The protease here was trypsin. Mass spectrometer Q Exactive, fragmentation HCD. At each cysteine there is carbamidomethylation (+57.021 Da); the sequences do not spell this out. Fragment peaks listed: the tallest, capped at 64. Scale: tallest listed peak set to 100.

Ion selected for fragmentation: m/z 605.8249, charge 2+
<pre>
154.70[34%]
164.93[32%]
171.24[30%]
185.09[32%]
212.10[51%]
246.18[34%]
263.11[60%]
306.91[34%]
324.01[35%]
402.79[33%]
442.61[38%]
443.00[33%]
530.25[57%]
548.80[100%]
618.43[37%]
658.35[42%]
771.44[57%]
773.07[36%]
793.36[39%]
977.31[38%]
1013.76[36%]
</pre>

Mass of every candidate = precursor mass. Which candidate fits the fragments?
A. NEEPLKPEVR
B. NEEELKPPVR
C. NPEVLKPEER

Selected: C, NPEVLKPEER. Number of matched b and y ions: 1 for A, 1 for B and 5 for C.

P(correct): 99%
Annotation: b2 at 212.10 | y4 at 530.25 | y9 2+ at 548.80 | y5 at 658.35 | y6 at 771.44